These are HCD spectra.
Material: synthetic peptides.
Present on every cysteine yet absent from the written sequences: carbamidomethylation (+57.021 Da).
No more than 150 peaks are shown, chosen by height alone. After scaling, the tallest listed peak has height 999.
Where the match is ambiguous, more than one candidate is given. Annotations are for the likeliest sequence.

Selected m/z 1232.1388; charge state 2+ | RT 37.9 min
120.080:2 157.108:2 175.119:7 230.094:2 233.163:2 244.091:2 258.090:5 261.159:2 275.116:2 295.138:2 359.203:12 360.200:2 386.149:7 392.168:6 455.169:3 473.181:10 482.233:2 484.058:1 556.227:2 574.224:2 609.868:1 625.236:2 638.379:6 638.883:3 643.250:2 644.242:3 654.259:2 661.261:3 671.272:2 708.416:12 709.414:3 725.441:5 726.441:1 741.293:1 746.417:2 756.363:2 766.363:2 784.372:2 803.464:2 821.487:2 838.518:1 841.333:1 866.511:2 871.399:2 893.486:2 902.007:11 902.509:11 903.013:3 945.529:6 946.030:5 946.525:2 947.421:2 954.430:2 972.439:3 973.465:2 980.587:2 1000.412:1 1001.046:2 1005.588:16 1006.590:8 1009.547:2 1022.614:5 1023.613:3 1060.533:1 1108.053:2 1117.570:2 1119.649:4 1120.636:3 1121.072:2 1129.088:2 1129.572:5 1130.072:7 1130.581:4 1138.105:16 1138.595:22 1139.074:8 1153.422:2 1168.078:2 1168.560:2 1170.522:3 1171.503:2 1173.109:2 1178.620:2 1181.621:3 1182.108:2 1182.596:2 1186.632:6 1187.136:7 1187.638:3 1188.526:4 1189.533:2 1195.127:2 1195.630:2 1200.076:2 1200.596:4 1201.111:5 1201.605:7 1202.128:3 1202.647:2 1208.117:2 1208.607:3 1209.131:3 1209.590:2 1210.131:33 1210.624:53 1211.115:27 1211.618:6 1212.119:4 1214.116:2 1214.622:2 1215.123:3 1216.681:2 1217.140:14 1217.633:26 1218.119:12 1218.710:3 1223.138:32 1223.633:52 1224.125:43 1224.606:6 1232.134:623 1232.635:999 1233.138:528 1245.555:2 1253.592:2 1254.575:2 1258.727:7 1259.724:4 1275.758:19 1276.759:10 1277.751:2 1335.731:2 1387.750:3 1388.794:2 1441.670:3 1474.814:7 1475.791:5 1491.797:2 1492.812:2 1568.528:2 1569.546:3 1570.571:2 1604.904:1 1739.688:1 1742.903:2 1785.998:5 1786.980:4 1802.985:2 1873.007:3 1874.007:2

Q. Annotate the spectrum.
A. y1 +R = 175.12, y3 +PS = 359.20, y6 +PIR = 725.44, y7 +L = 838.52, y9 +PS = 1022.61, y11 +PV = 1218.71, y11++ = 609.87, y12 +G = 1275.76, y12++ = 638.38, y14 +SE = 1491.80, y14++ = 746.42, y15 +I = 1604.90, y17 +PT = 1802.99, y17++ = 902.01, y18++ +S = 945.53, y19++ +Q = 1009.55, y21++ +PC = 1138.11, y22++ +S = 1181.62, b5 = 574.22, b6 +S = 661.26, b9 +PTI = 972.44, b11 +SE = 1188.53, b12 +G = 1245.56, b14 +PV = 1441.67, y1-H2O = 157.11, y6-NH3 = 708.42, y7-NH3 = 821.49, y9-NH3 = 1005.59, y12-NH3 = 1258.73, y13-NH3 = 1387.75, y14-NH3 = 1474.81, y17-NH3 = 1786.00, y17-NH3++ = 893.49, y18-NH3 = 1873.01, y19-NH3++ = 1001.05, y21-H2O++ = 1129.09, y21-NH3++ = 1129.57, y22-NH3++ = 1173.11, b5-H2O = 556.23, b6-H2O = 643.25, b6-NH3 = 644.24, b7-NH3 = 741.29, b9-H2O = 954.43, b11-H2O = 1170.52, b11-NH3 = 1171.50, precursor-H2O++ = 1223.14, precursor++ = 1232.13, internal PC-CO = 230.09, internal PC = 258.09, internal PCQ = 386.15, internal SPCQ = 473.18, y12++ M+1 = 638.88, y6-NH3 M+1 = 709.41, y6 M+1 = 726.44, y17++ M+1 = 902.51, y17++ M+2 = 903.01, y18++ M+1 = 946.03, y18++ M+2 = 946.53, y9-NH3 M+1 = 1006.59, y9 M+1 = 1023.61, y21-NH3++ M+1 = 1130.07, y21-NH3++ M+2 = 1130.58, b11 M+1 = 1189.53, precursor-H2O++ M+1 = 1223.63, precursor-H2O++ M+2 = 1224.13, precursor++ M+1 = 1232.64, precursor++ M+2 = 1233.14, y12-NH3 M+1 = 1259.72, y12 M+1 = 1276.76, y12 M+2 = 1277.75, y14 M+1 = 1492.81, y18-NH3 M+1 = 1874.01

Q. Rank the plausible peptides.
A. TSPCQSPTISEGPVPSLPIRPSR
Posterior probability: 0.99

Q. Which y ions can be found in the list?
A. y1, y3, y6, y7, y9, y11, y12, y14, y15, y17, y18, y19, y21 and y22.

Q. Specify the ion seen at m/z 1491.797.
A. m/z 1491.797 is assigned as y14, that is, the last 14 residues (SEGPVPSLPIRPSR), charge 1+.

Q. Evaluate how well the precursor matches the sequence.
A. The error is +1.7 ppm relative to the theoretical m/z of 1232.1367.

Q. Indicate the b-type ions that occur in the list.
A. b5, b6, b9, b11, b12 and b14.